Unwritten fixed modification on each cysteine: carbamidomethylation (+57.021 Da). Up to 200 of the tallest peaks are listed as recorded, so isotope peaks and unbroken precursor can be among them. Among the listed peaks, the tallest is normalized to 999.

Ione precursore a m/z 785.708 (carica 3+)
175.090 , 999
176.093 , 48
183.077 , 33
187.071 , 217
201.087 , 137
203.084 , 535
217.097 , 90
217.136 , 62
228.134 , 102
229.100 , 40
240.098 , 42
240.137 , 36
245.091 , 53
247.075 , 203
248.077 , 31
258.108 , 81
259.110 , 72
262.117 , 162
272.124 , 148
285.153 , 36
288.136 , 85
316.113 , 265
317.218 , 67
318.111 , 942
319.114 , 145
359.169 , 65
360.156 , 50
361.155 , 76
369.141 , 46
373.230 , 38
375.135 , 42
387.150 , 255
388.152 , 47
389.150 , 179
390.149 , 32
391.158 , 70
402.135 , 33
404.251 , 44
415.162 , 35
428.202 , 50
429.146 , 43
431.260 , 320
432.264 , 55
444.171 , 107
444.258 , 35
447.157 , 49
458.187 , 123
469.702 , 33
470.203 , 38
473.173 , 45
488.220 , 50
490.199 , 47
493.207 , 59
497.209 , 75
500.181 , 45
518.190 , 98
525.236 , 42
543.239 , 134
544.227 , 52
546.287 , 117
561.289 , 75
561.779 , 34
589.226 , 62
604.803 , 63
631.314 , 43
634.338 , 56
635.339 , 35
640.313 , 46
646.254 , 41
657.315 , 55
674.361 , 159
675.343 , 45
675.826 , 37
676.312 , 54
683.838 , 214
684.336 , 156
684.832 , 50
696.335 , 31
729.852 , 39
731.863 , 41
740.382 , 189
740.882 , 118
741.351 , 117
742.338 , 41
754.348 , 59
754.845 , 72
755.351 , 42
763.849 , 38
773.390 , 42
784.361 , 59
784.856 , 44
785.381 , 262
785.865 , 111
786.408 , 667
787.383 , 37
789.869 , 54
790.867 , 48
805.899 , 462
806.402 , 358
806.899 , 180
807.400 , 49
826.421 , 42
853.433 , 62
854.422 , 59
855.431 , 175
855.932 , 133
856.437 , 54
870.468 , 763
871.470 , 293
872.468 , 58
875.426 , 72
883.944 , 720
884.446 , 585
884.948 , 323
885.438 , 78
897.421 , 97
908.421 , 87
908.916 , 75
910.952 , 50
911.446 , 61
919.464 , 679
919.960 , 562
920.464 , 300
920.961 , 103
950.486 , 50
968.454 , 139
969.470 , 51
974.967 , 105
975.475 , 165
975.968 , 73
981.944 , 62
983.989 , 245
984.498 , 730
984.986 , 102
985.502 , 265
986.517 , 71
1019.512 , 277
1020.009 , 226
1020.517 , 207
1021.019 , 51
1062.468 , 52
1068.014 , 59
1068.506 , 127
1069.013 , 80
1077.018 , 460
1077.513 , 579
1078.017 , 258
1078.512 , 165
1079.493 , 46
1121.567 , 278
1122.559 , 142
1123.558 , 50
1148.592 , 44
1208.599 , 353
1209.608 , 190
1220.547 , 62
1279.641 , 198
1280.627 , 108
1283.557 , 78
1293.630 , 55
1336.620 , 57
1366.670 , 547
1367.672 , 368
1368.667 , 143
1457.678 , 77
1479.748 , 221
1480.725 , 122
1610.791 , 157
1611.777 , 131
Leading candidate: AMDAEAGVMISASHNPVQDNGIK
Chance of being right: 0.99
Also possible: n/a
Calculated monoisotopic mass: 2354.0995 Da; Explained intensity: 71%; Bonds covered: 16 of 22; Protein's organism: Bacillus atrophaeus; Neutral mass: 2354.102 Da; Stretches of unproven order: A1-M2, H14-N15, P16-Q18, G21-K23
Peak annotations: 317.218 -> y3 | 431.260 -> y4 | 546.287 -> y5 | 870.468 -> y8 | 1121.567 -> y10 | 561.289 -> y10(2+) | 1208.599 -> y11 | 604.803 -> y11(2+) | 1279.641 -> y12 | 1366.670 -> y13 | 683.838 -> y13(2+) | 1479.748 -> y14 | 740.382 -> y14(2+) | 1610.791 -> y15 | 805.899 -> y15(2+) | 855.431 -> y16(2+) | 883.944 -> y17(2+) | 919.464 -> y18(2+) | 983.989 -> y19(2+) | 1019.512 -> y20(2+) | 1077.018 -> y21(2+) | 203.084 -> b2 | 318.111 -> b3 | 389.150 -> b4 | 518.190 -> b5 | 589.226 -> b6 | 646.254 -> b7 | 657.315 -> y6-NH3 | 853.433 -> y8-NH3 | 631.314 -> y12-H2O(2+) | 731.863 -> y14-NH3(2+) | 875.426 -> y17-NH3(2+) | 910.952 -> y18-NH3(2+) | 975.475 -> y19-NH3(2+) | 1068.014 -> y21-H2O(2+) | 1068.506 -> y21-NH3(2+) | 500.181 -> b5-H2O | 175.090 -> a2 | 361.155 -> a4 | 490.199 -> a5 | 183.077 -> internal AE-H2O | 187.071 -> internal DA | 201.087 -> internal AE | 228.134 -> internal VQ | 240.098 -> internal EAG-H2O | 247.075 -> internal MD | 258.108 -> internal EAG | 272.124 -> internal AEA | 285.153 -> internal NGI | 288.136 -> internal GVM | 316.113 -> internal DAE | 387.150 -> internal DAEA | 176.093 -> a2 isotope | 248.077 -> internal MD isotope | 319.114 -> b3 isotope | 388.152 -> internal DAEA isotope | 390.149 -> b4 isotope | 432.264 -> y4 isotope | 684.336 -> y13(2+) isotope | 684.832 -> y13(2+) 2nd isotope | 740.882 -> y14(2+) isotope | 806.402 -> y15(2+) isotope | 806.899 -> y15(2+) 2nd isotope | 807.400 -> y15(2+) 3rd isotope | 855.932 -> y16(2+) isotope | 856.437 -> y16(2+) 2nd isotope | 871.470 -> y8 isotope | 872.468 -> y8 2nd isotope | 884.446 -> y17(2+) isotope | 884.948 -> y17(2+) 2nd isotope | 911.446 -> y18-NH3(2+) isotope | 919.960 -> y18(2+) isotope | 920.464 -> y18(2+) 2nd isotope | 920.961 -> y18(2+) 3rd isotope | 1020.009 -> y20(2+) isotope | 1020.517 -> y20(2+) 2nd isotope | 1021.019 -> y20(2+) 3rd isotope | 1069.013 -> y21-NH3(2+) isotope | 1077.513 -> y21(2+) isotope | 1078.017 -> y21(2+) 2nd isotope | 1078.512 -> y21(2+) 3rd isotope | 1209.608 -> y11 isotope | 1367.672 -> y13 isotope | 1368.667 -> y13 2nd isotope

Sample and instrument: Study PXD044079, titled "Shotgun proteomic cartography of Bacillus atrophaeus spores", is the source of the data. The sample is from Bacillus atrophaeus ATCC 9372. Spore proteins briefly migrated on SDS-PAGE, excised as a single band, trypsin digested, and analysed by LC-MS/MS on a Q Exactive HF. Experimental condition: strain: ATCC 9372; material: spores; extract: SDS-PAGE single band, trypsin digest. Digestion of the proteins employed trypsin. Mass spectrometer: Q Exactive HF.